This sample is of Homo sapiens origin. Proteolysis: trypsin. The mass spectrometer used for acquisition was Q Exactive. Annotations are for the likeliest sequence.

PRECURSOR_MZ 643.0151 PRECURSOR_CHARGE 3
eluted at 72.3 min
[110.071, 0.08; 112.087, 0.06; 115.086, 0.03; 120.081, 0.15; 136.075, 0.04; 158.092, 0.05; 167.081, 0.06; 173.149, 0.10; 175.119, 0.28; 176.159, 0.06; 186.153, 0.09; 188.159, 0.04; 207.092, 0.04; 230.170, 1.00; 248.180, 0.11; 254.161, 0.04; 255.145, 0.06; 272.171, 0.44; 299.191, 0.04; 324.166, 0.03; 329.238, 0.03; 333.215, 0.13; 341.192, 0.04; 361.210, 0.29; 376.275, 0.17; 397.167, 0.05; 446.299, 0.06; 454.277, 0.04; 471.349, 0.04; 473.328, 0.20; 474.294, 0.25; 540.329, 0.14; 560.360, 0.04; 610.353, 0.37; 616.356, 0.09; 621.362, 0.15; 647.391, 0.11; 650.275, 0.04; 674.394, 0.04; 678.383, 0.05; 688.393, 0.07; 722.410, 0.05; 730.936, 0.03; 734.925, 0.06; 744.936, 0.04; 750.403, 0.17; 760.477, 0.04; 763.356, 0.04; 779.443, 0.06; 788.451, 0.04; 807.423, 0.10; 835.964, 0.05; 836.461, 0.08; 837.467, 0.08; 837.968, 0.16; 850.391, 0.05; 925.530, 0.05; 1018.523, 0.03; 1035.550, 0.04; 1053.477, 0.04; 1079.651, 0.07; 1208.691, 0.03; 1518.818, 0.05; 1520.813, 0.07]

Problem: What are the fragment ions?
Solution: 175.119 [y1 +R]; 272.171 [y2 +P]; 361.210 [b1 +(+229.16)-M]; 474.294 [b2 +I]; 621.362 [b3 +F]; 750.403 [b4 +E]; 807.423 [b5 +G]; 1018.523 [b7 +PN]; 688.393 [b8(2+) +K(+229.16)]; 744.936 [b9(2+) +L]; 158.092 [y1-17]; 254.161 [y2-18]; 255.145 [y2-17]; 341.192 [y3-98]; 454.277 [y4-98]; 1079.651 [y8-98]; 540.329 [y8-98(2+)]; 1208.691 [y9-98]; 678.383 [y10-98(2+)]; 734.925 [y11-98(2+)]; 779.443 [b10-98(2+)]; 333.215 [a1]; 446.299 [a2]; 722.410 [a4]; 610.353 [parent-98(3+)]; 471.349 [internal K(+229.16)L]; 112.087 [imm R-17]; 120.081 [imm F]; 230.170 [whole tag]

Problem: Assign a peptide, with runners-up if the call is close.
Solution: (+229.16)-MIFEGPNK(+229.16)LS(+79.97)PR, probability 0.99

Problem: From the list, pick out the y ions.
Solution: y1 and y2.

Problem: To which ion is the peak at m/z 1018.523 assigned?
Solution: m/z 1018.523 is due to b7, that is, the first 7 residues (MIFEGPN), charge 1+.

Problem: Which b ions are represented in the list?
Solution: b1, b2, b3, b4, b5, b7, b8 and b9.